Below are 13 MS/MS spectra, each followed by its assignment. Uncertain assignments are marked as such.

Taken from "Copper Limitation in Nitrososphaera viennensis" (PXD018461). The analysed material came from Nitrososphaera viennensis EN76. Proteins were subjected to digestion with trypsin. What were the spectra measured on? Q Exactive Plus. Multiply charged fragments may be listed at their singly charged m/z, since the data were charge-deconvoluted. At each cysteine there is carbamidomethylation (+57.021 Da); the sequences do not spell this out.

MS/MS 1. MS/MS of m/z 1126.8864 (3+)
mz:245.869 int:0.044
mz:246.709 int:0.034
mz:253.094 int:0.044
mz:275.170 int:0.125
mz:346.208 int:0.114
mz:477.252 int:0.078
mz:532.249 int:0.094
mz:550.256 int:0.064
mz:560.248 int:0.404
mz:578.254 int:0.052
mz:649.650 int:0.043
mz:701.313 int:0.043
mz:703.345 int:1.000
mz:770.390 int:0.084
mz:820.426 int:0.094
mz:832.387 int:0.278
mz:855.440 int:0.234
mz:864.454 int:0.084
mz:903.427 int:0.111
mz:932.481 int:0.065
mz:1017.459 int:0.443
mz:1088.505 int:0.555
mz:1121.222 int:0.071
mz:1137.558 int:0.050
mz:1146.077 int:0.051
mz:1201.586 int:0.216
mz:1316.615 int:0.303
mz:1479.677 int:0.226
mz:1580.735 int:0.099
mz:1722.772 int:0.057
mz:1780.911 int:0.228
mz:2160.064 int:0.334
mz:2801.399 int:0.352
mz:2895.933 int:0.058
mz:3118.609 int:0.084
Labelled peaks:
| m/z | ion |
|---|---|
| 275.170 | y3+ +GAK |
| 346.208 | y4+ +A |
| 477.252 | y5+ +M |
| 703.345 | y7+ +PE |
| 832.387 | y8+ +E |
| 903.427 | y9+ +A |
| 1017.459 | y10+ +N |
| 1088.505 | y11+ +A |
| 1201.586 | y12+ +L |
| 1316.615 | y13+ +D |
| 1479.677 | y14+ +Y |
| 1580.735 | y15+ +T |
| 2801.399 | y27+ |
| 578.254 | b5+ |
| 864.454 | b16++ |
| 1146.077 | b21++ |
| 560.248 | b5-H2O+ |
| 770.390 | b14-H2O++ |
| 820.426 | b15-NH3++ |
| 855.440 | b16-H2O++ |
| 1780.911 | b17-H2O+ |
| 2160.064 | b20-H2O+ |
| 1137.558 | b21-NH3++ |
| 1121.222 | precursor-NH3+++ |
| 253.094 | int(DH) |
Peptide matches:
- EPVDHPMIRPSINAVAATYDLANAEPEMAGAK: high, 90%
Species: Nitrososphaera viennensis

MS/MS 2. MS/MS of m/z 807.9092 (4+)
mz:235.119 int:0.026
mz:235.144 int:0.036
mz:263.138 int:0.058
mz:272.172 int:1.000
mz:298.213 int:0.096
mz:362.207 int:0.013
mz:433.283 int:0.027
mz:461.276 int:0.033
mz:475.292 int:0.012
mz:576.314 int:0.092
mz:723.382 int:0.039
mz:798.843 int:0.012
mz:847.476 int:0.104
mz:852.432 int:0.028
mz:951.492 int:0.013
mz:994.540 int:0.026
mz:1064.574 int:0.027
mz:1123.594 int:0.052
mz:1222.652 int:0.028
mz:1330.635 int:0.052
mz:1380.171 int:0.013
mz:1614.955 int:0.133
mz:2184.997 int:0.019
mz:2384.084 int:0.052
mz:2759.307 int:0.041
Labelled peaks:
| m/z | ion |
|---|---|
| 272.172 | y2+ +PR |
| 847.476 | y7+ |
| 994.540 | y8+ +F |
| 1123.594 | y9+ +E |
| 1222.652 | y10+ +V |
| 298.213 | b3+ +VVV |
| 461.276 | b4+ +Y |
| 433.283 | a4+ |
| 235.119 | int(PH) |
| 235.144 | int(VY-CO) |
| 263.138 | int(VY) |
| 362.207 | int(VVY) |
| 475.292 | int(VVYI) |
| 576.314 | int(PHLID) |
Peptide matches:
- VVVYIGCGERGNEMTEVLVEFPHLIDPR: high, 90%
Species: Nitrososphaera viennensis

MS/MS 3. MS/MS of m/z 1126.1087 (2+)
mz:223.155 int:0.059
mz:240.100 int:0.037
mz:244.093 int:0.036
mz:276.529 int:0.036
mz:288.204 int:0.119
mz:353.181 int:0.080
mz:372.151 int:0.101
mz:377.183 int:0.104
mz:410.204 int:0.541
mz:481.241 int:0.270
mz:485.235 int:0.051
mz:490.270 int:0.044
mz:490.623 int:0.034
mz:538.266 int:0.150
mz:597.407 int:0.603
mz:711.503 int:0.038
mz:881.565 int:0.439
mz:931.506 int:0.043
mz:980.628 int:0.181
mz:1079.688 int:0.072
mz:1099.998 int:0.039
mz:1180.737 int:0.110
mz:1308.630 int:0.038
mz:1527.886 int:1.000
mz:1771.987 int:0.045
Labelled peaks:
| m/z | ion |
|---|---|
| 288.204 | y2+ +LR |
| 597.407 | y5+ +PLV |
| 881.565 | y8+ +GNI |
| 980.628 | y9+ +V |
| 1079.688 | y10+ +V |
| 1180.737 | y11+ +T |
| 1527.886 | y14+ +PSY |
| 240.100 | b2+ +[Gln->pyro-Glu]-QQ |
| 353.181 | b3+ +L |
| 410.204 | b4+ +G |
| 481.241 | b5+ +A |
| 538.266 | b6+ +G |
| 244.093 | int(GGE) |
Peptide matches:
- [Gln->pyro-Glu]-QQLGAGGEPSYTVVGNIPLVLR: very high, 99%
Species: Nitrososphaera viennensis

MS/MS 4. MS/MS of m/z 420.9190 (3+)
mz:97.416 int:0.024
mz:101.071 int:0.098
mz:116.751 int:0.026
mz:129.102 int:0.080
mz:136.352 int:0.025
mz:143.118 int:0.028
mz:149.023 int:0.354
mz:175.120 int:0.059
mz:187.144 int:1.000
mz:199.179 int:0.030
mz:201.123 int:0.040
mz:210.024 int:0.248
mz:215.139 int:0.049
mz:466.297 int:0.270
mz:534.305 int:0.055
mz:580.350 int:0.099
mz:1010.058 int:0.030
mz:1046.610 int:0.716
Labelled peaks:
| m/z | ion |
|---|---|
| 175.120 | y1+ +R |
| 534.305 | y4+ +PVY |
| 466.297 | y7++ +LKR |
| 1046.610 | y8+ +D |
| 580.350 | y9++ +L |
| 215.139 | b2+ +TL |
| 187.144 | a2+ |
Peptide matches:
- TLDLKRPVYR: very high, 99%
Species: Nitrososphaera viennensis

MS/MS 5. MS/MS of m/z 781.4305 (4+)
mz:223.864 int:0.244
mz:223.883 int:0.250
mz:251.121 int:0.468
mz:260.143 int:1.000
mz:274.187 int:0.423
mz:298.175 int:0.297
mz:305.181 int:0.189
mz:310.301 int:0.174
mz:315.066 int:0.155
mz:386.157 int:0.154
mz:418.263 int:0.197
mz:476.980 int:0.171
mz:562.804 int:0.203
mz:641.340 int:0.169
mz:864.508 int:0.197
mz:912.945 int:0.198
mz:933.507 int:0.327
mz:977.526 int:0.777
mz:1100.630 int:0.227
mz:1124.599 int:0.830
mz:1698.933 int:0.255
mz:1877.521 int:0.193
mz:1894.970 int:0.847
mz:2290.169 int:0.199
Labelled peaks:
| m/z | ion |
|---|---|
| 305.181 | y3+ +TGK |
| 418.263 | y4+ +I |
| 977.526 | y10+ |
| 1124.599 | y11+ +F |
| 562.804 | y11++ |
| 1894.970 | y19+ |
| 260.143 | b2+ +MK |
| 1100.630 | b10+ |
Peptide matches:
- MKTTLTLTPLKPTDVLSSAFGGTTKDITGK: low, 60%
- something else: low, 40%

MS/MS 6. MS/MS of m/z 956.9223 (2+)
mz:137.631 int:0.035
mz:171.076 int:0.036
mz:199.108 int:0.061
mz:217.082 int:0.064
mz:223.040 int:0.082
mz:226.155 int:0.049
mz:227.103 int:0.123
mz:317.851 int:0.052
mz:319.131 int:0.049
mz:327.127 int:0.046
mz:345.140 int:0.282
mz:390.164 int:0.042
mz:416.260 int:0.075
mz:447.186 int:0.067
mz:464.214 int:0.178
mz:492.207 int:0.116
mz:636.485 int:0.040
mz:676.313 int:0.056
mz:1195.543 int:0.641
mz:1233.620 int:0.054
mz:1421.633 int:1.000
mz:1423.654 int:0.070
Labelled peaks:
| m/z | ion |
|---|---|
| 1195.543 | y10+ |
| 1421.633 | y12+ +PE |
| 217.082 | b2+ +TD |
| 345.140 | b4+ +AG |
| 492.207 | b5+ +F |
| 327.127 | b4-H2O+ |
| 464.214 | a5+ |
| 199.108 | int(PE-CO) |
| 227.103 | int(PE) |
| 390.164 | int(EPY) |
Peptide matches:
- TDAGFPEPYMQNNDVSK: high, 90%
Species: Nitrososphaera viennensis

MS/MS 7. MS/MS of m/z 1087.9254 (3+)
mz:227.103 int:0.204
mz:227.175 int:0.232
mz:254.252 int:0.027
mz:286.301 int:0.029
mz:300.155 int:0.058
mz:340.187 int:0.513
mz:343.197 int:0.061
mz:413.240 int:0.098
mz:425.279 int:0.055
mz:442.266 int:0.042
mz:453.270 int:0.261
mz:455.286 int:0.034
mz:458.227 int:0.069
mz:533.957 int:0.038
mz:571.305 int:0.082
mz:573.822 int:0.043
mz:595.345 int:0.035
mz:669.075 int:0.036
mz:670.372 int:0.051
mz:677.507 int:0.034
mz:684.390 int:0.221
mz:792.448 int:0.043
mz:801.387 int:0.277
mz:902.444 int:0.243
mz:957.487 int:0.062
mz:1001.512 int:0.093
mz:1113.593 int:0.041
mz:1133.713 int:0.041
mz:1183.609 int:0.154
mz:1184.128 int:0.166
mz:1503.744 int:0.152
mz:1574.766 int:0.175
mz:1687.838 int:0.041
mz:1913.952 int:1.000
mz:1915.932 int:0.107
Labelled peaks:
| m/z | ion |
|---|---|
| 801.387 | y7+ |
| 902.444 | y8+ +T |
| 1001.512 | y9+ +V |
| 1503.744 | y14+ |
| 1574.766 | y15+ +A |
| 1687.838 | y16+ +I |
| 1913.952 | y18+ +PE |
| 957.487 | y18++ |
| 1183.609 | y22++ |
| 227.175 | b2+ +IL |
| 455.286 | b4+ +LD |
| 684.390 | b7+ +ASA |
| 595.345 | b6-H2O+ |
| 227.103 | int(PE) |
| 300.155 | int(LDA) |
| 340.187 | int(PEI) |
| 343.197 | int(ASAL) |
| 413.240 | int(LLDA) |
| 453.270 | int(PEIL) |
Peptide matches:
- ILLDASALVPEILPEIASTNTVVTPHAGEYK: high, 90%
Species: Nitrososphaera viennensis

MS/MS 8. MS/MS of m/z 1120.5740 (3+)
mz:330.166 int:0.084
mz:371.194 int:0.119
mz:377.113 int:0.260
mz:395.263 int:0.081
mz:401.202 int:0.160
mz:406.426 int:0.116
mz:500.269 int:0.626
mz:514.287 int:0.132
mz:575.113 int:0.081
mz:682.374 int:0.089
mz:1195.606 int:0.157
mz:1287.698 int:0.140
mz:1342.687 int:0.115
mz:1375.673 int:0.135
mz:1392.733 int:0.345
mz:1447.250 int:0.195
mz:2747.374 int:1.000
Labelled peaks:
| m/z | ion |
|---|---|
| 682.374 | y6+ |
| 2747.374 | y25+ |
| 514.287 | b5+ |
| 330.166 | int(ISE) |
| 371.194 | int(EAVA) |
| 401.202 | int(AISE) |
Peptide matches:
- LAISEVPTLAIDDVVILENSSVM[Oxidation]HDEAVAHR: low, 60%
- something else: low, 40%

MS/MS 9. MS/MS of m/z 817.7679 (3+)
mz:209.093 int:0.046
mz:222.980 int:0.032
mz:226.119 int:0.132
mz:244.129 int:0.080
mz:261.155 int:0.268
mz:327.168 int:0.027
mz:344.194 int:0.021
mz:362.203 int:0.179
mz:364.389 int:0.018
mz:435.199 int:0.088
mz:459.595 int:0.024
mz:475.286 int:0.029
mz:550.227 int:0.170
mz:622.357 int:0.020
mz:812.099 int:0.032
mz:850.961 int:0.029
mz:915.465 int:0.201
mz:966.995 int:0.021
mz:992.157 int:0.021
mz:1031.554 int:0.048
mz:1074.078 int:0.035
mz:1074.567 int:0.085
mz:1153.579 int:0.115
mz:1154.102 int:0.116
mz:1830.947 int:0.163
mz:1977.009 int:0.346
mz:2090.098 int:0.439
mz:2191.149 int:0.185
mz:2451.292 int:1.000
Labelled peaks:
| m/z | ion |
|---|---|
| 261.155 | y2+ +NK |
| 362.203 | y3+ +T |
| 475.286 | y4+ +L |
| 622.357 | y5+ +F |
| 435.199 | b3+ +RYD |
| 550.227 | b4+ +D |
| 850.961 | b14++ |
| 915.465 | b15++ +E |
| 1977.009 | b16+ +F |
| 2090.098 | b17+ +L |
| 2191.149 | b18+ +T |
| 244.129 | y2-NH3+ |
| 344.194 | y3-H2O+ |
| 812.099 | precursor-NH3+++ |
| 2451.292 | precursor+ |
Peptide matches:
- RYDDTIETQLRPLVEFLTNK: high, 90%
Species: Nitrososphaera viennensis

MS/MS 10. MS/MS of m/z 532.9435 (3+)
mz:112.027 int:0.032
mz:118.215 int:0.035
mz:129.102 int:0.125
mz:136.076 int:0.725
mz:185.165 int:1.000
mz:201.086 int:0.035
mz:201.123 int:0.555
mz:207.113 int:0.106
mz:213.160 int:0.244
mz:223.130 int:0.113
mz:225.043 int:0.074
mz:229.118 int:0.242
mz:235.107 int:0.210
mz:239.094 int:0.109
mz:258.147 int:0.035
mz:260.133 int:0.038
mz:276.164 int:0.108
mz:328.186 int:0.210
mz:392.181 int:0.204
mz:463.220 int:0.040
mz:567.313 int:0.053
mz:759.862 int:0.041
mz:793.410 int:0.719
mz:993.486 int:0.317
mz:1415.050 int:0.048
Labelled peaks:
| m/z | ion |
|---|---|
| 567.313 | y4+ |
| 793.410 | y6+ +PE |
| 993.486 | y8+ +AE |
| 213.160 | b2+ +LV |
| 328.186 | b3+ +D |
| 129.102 | y1-H2O+ |
| 258.147 | y2-H2O+ |
| 185.165 | a2+ |
| 201.086 | int(AE) |
| 201.123 | int(DL-CO) |
| 207.113 | int(YA-CO) |
| 229.118 | int(DL) |
| 235.107 | int(YA) |
| 392.181 | int(DLY) |
| 463.220 | int(DLYA) |
| 136.076 | Y immonium |
Peptide matches:
- LVDLYAEPEYKEK: high, 90%
Species: Nitrososphaera viennensis

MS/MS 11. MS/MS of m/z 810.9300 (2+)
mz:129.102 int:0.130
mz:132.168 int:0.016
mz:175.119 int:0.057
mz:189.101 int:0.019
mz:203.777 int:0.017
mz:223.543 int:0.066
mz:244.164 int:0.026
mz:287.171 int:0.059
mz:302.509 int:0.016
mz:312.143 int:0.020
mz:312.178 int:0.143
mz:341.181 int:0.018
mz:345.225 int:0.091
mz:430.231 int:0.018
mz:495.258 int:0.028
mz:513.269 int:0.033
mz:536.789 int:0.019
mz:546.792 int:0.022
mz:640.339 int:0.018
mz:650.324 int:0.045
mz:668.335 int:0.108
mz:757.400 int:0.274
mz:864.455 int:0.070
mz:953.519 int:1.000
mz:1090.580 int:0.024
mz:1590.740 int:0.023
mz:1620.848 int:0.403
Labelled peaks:
| m/z | ion |
|---|---|
| 175.119 | y1+ +R |
| 345.225 | y3+ +LG |
| 757.400 | y6+ +PWE |
| 953.519 | y8+ +PV |
| 1090.580 | y9+ +H |
| 430.231 | b5+ |
| 668.335 | b7+ +TH |
| 864.455 | b9+ +PV |
| 536.789 | y9-H2O++ |
| 513.269 | b6-H2O+ |
| 650.324 | b7-H2O+ |
| 244.164 | a3+ |
| 640.339 | a7+ |
| 1620.848 | precursor+ |
Peptide matches:
- LASGTTHPVPWELGR: high, 90%
Species: Nitrososphaera viennensis

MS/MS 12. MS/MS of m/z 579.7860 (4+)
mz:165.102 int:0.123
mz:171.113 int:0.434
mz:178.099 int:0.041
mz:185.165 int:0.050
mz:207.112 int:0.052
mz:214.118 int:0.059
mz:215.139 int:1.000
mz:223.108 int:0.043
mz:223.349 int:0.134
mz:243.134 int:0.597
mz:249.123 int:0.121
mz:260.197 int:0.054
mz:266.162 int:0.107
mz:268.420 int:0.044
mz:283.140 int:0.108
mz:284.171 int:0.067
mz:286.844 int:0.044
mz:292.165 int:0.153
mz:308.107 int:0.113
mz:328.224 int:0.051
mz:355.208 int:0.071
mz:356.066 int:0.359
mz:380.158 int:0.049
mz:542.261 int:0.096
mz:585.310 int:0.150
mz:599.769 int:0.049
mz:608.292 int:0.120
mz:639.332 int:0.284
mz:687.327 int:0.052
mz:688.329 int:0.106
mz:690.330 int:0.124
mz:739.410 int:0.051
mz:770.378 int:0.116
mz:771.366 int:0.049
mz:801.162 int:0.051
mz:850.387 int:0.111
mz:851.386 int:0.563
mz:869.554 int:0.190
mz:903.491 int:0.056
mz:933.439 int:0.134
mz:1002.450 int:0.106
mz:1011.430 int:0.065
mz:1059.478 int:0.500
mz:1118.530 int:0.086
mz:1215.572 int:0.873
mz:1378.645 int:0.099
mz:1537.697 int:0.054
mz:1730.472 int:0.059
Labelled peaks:
| m/z | ion |
|---|---|
| 284.171 | y2+ +HK |
| 355.208 | y3+ +A |
| 639.332 | y5+ +FH |
| 770.378 | y6+ +M |
| 933.439 | y7+ +Y |
| 1118.530 | y9+ +GQ |
| 1215.572 | y10+ +P |
| 608.292 | y10++ |
| 1378.645 | y11+ +Y |
| 171.113 | b2+ +GI |
| 266.162 | y2-H2O+ |
| 599.769 | y10-NH3++ |
| 283.140 | int(PGQ) |
| 542.261 | int(SYKY) |
Peptide matches:
- GILEFSYKYPGQYMFHAHK: very high, 99%
Species: Nitrososphaera viennensis

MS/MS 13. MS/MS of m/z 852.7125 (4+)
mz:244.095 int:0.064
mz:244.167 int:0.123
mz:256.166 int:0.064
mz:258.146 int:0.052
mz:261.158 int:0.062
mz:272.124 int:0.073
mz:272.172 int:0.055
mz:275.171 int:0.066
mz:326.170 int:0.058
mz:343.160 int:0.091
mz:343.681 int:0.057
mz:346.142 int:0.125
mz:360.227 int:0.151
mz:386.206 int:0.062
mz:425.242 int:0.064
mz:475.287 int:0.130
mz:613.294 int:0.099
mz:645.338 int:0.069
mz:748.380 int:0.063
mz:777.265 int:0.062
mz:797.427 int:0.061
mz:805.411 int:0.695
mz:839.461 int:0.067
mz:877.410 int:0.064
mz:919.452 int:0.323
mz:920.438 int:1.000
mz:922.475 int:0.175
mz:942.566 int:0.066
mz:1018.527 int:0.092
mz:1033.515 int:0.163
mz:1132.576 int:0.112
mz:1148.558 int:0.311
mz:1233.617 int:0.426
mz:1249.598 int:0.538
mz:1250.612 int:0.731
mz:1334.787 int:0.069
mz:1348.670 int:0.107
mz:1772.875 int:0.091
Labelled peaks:
| m/z | ion |
|---|---|
| 275.171 | y2+ +QK |
| 475.287 | y4+ +SL |
| 748.380 | y7+ +DSA |
| 805.411 | y8+ +G |
| 920.438 | y9+ +D |
| 1033.515 | y10+ +L |
| 1148.558 | y11+ +D |
| 1249.598 | y12+ +T |
| 1348.670 | y13+ +V |
| 1772.875 | y17+ |
| 256.166 | b3+ +IAA |
| 797.427 | b9+ |
| 258.146 | y2-NH3+ |
| 244.095 | int(EN) |
| 326.170 | int(PDI) |
| 343.160 | int(DGAV) |
| 425.242 | int(PDIV) |
| 1250.612 | y12+ M+1 |
Peptide matches:
- IAADGAVQALLENKIKPDIVVTDLDGDSASLQK: high, 90%
Species: Nitrososphaera viennensis